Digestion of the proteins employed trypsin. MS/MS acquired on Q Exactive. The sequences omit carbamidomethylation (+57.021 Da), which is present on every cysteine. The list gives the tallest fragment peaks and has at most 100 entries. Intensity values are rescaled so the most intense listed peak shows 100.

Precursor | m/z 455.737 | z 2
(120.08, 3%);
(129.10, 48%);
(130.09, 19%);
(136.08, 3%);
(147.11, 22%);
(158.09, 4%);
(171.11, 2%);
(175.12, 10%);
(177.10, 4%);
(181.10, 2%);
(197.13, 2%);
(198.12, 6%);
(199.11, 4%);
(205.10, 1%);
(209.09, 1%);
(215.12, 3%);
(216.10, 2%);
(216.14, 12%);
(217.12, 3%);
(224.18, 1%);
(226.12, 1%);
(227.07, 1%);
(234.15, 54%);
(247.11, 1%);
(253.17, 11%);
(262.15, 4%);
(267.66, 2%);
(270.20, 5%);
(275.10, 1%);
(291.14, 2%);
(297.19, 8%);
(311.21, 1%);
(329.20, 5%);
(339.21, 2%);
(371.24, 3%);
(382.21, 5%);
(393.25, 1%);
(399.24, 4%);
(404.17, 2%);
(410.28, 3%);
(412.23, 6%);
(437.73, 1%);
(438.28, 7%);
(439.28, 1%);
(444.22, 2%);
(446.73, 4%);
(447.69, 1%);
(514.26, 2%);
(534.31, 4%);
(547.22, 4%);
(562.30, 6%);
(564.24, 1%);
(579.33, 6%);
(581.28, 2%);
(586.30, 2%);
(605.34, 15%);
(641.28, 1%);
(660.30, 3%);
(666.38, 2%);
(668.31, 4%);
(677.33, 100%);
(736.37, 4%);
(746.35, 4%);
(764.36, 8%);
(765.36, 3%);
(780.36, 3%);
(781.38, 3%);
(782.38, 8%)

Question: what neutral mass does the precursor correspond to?
Applying (m/z − 1.00728) × 2 yields 909.459 Da.

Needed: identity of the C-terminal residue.
That is lysine (K).

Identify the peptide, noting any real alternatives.
- IREYDSK	99%

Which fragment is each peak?
129.10 (y1-H2O), 130.09 (y1-NH3), 136.08 (Y immonium), 147.11 (y1), 216.14 (y2-H2O), 217.12 (y2-NH3), 234.15 (y2), 253.17 (b2-NH3), 270.20 (b2), 371.24 (a3), 382.21 (b3-NH3), 399.24 (b3), 446.73 (p-H2O²⁺), 534.31 (a4), 562.30 (b4), 564.24 (int(REYD)), 641.28 (y5), 660.30 (b5-NH3), 677.33 (b5), 736.37 (a6), 746.35 (b6-H2O), 764.36 (b6), 780.36 (y6-NH3)

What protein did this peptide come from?
ATP-citrate synthase alpha chain protein 1 (ACLA-1, Q9SGY2), residues 6 to 12; the same sequence is also encoded elsewhere (other genes: 7).

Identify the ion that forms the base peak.
The peak at m/z 677.33 is b5: the first 5 residues (IREYD), charge 1+.

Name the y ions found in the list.
y1, y2 and y5.